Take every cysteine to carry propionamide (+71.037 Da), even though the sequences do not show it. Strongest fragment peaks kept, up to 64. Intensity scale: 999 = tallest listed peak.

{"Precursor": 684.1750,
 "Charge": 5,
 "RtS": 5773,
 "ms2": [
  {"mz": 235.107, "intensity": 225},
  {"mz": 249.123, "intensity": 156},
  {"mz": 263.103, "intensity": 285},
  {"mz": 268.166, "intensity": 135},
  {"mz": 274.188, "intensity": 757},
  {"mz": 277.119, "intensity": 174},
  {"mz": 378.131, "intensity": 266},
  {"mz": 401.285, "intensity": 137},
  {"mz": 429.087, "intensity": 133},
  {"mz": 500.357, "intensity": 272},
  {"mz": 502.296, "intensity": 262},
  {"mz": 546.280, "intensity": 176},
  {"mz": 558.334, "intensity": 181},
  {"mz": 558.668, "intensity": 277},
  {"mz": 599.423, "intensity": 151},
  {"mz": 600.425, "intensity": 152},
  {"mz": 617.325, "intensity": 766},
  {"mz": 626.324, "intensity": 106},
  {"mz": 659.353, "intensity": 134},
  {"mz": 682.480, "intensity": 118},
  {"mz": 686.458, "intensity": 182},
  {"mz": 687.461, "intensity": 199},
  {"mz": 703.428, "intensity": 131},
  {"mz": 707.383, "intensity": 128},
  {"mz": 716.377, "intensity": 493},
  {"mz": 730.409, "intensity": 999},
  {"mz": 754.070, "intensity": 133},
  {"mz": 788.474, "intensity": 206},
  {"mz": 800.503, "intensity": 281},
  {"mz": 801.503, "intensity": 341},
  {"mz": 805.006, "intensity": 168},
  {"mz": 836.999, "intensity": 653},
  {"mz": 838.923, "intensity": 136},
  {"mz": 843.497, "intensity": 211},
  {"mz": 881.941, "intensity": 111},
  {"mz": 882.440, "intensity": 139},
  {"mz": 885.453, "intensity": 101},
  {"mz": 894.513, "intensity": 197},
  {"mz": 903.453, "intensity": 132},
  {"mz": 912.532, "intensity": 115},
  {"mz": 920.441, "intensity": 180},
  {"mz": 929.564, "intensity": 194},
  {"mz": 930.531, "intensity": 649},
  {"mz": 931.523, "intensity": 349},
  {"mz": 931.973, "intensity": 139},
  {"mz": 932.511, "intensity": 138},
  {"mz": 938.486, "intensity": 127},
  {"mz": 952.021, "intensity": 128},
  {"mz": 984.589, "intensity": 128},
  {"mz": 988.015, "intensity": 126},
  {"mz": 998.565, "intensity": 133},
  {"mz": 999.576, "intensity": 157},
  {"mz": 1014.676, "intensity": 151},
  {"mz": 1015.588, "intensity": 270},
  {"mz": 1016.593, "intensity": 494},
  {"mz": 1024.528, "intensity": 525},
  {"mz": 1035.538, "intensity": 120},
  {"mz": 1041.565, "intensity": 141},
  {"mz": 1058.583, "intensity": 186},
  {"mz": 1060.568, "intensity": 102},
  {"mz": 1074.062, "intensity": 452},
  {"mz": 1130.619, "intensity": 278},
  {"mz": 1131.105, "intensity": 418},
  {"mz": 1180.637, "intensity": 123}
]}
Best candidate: ATISPLHLAAYHGHHQALEVLVQSLLDLDVR
P(correct): 90%
Mods: none
Theoretical neutral mass: 3415.8365 Da
Mass error: +0.6 ppm
Backbone bonds with an ion: 10 of 30
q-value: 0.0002
Fragment matches: y2 at 274.188 | y4 at 502.296 | y5 at 617.325 | y6 at 730.409 | y7 at 843.497 | y8 at 930.531 | y9 at 1058.583 | b19++ at 1024.528 | b20++ at 1074.062 | b20+++ at 716.377 | b21+++ at 754.070 | y9-NH3 at 1041.565 | y20-H2O++ at 1131.105 | b3-H2O at 268.166 | AY internal at 235.107

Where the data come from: Sample species: Homo sapiens. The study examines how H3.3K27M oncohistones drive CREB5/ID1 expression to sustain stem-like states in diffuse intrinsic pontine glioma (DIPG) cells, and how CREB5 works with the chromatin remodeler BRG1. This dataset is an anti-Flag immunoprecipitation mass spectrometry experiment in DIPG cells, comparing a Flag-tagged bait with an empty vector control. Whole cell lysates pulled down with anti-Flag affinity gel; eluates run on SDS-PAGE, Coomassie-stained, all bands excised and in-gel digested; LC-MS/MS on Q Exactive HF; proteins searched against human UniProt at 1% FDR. Digestion of the proteins employed trypsin. MS instrument: Q Exactive HF | fragmentation: HCD.